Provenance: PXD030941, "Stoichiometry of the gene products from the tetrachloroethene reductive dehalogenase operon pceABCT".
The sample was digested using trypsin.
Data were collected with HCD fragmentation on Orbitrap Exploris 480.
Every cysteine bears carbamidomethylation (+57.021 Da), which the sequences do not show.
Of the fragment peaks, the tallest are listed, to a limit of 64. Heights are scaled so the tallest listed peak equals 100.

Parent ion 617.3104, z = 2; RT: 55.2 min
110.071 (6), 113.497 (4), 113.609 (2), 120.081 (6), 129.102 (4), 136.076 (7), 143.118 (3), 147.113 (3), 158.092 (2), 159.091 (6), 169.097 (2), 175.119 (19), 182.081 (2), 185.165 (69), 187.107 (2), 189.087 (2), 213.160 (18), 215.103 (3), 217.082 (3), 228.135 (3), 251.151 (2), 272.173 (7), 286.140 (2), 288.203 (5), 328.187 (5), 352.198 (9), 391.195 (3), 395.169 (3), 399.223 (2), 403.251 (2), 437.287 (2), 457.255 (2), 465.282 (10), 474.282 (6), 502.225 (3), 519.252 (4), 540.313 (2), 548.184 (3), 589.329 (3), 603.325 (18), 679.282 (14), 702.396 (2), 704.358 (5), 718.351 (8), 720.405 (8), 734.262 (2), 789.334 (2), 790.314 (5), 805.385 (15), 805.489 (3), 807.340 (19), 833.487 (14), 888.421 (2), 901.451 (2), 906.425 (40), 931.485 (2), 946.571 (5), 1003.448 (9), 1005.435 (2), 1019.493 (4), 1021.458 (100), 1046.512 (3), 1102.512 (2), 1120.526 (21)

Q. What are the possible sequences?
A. IVDTSDEWIR (prob. 99%)

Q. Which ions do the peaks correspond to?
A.
  175.119 y1
  288.203 y2
  474.282 y3
  603.325 y4
  718.351 y5
  805.385 y6
  906.425 y7
  1021.458 y8
  1120.526 y9
  213.160 b2
  328.187 b3
  158.092 y1-NH3
  457.255 y3-NH3
  888.421 y7-H2O
  1003.448 y8-H2O
  502.225 y8-H2O++
  1102.512 y9-H2O
  185.165 a2
  187.107 internal-VD-CO
  189.087 internal-TS
  215.103 internal-VD
  217.082 internal-DT
  159.091 immonium W
Apparently also in the isolation window: ITHLPTGIIVQCQSER, charge 3, m/z 618.00; its peaks: b3 352.198, y3 391.195, b4 465.282, y4 519.252, y5 679.282, b7 720.405, y6 807.340, b8 833.487, b9 946.571, y8 1019.493